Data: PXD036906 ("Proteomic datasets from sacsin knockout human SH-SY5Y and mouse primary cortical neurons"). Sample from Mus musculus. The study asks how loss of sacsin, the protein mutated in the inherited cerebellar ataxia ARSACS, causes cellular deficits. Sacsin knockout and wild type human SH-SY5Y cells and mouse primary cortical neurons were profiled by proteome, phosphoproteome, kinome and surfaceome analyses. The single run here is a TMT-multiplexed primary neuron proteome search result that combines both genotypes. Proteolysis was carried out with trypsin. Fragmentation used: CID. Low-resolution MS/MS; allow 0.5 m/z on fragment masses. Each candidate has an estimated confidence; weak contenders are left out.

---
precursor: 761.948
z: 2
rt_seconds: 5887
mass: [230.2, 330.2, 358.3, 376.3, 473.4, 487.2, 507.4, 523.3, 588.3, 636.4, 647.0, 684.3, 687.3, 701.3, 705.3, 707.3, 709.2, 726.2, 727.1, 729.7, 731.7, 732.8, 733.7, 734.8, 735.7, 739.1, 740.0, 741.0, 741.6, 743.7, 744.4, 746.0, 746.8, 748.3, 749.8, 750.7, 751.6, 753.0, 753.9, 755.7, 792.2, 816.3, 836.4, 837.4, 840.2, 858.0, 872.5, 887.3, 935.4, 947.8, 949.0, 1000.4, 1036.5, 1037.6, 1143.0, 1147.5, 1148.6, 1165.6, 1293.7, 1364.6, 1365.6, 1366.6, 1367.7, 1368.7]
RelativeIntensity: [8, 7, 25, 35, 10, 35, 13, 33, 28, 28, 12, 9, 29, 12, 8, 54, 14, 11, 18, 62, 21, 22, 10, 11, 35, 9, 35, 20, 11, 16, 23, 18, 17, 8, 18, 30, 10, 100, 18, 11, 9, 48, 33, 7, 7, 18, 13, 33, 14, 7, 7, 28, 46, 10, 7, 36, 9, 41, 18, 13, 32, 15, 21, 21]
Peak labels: y1+ (376.3); y2+ (523.3); y3+ (636.4); y4+ (707.3); y5+ (836.4); y6+ (935.4); y7+ (1036.5); y8+ (1165.6); b1+ (358.3); b2+ (487.2); b3+ (588.3); b4+ (687.3); b5+ (816.3); b6+ (887.3); b7+ (1000.4); b8+ (1147.5); a1+ (330.2); precursor-H2O++ (753.0); y5+ isotope (837.4); y7+ isotope (1037.6); b8+ isotope (1148.6)
Top hit: [TMT6plex]-QETVEALFK[TMT6plex]
ID confidence: almost certain
Alternative assignments: none found
Theoretical neutral mass: 1521.8808 Da | Intensity explained: 49% | Cleavages seen: 8 of 8 | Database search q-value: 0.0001 | Observed mass: 1521.881 Da